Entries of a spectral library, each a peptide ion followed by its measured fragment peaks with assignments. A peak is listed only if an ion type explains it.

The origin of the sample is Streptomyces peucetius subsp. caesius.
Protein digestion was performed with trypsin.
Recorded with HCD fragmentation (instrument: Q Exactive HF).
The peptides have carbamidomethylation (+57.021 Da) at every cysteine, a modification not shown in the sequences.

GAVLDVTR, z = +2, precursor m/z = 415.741
72.081 (999) [imm(V)]
74.061 (53) [imm(T)]
86.097 (322) [imm(L/I)]
101.071 (103) [a2]
129.067 (79) [b2]
143.118 (304) [int AV-CO]
158.093 (43) [y1-NH3]
171.113 (60) [int AV]
175.119 (260) [y1]
228.135 (157) [b3]
259.141 (57) [y2-NH3]
375.235 (200) [y3]
490.262 (313) [y4]
603.348 (208) [y5]
Chance of being right: 0.95

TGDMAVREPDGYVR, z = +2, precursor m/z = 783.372
136.076 (137) [imm(Y)]
157.109 (35) [y1-H2O]
158.092 (76) [y1-NH3]
159.076 (38) [b2]
175.119 (486) [y1]
221.092 (63) [int GY]
257.161 (59) [y2-NH3]
274.103 (201) [b3]
458.171 (48) [b5-H2O]
476.182 (75) [b5]
494.273 (999) [y4]
646.825 (662) [y11²⁺]
706.353 (336) [y6]
731.348 (83) [b7]
774.369 (79) [p-H2O²⁺]
774.863 (86) [p-NH3²⁺]
832.397 (55) [a8]
835.393 (65) [y7]
860.392 (102) [b8]
974.473 (142) [y8-NH3]
1072.475 (576) [b10]
1129.497 (37) [b11]
1144.567 (78) [y10-NH3]
1292.544 (70) [b12]
1363.641 (112) [a13]
1391.613 (85) [b13]
Chance of being right: 0.99

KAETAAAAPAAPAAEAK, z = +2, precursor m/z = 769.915
129.102 (400) [y1-H2O]
147.113 (114) [y1]
169.097 (130) [int AP]
200.140 (150) [b2]
201.088 (105) [int AE]
218.151 (212) [y2]
240.135 (204) [int AAP]
284.125 (64) [int AET-H2O]
302.133 (88) [int AET]
311.174 (185) [b3-H2O]
329.184 (241) [b3]
347.195 (49) [y3]
369.179 (196) [int PAAE]
400.217 (77) [y4-H2O]
412.219 (123) [b4-H2O]
418.228 (93) [y4]
430.229 (74) [b4]
440.216 (151) [int PAAEA]
479.264 (80) [int PAAPAA]
483.256 (89) [b5-H2O]
501.268 (126) [b5]
554.295 (70) [b6-H2O]
572.309 (193) [b6]
586.320 (619) [y6]
643.342 (197) [b7]
657.356 (163) [y7]
696.365 (101) [b8-H2O]
714.376 (325) [b8]
728.397 (48) [y8]
825.447 (999) [y9]
882.468 (70) [b10]
896.484 (343) [y10]
935.500 (52) [b11-H2O]
953.507 (284) [b11]
967.521 (310) [y11]
1038.562 (254) [y12]
1109.603 (170) [y13]
1210.641 (98) [y14]
1321.679 (82) [b15]
1339.699 (62) [y15]
Chance of being right: 0.99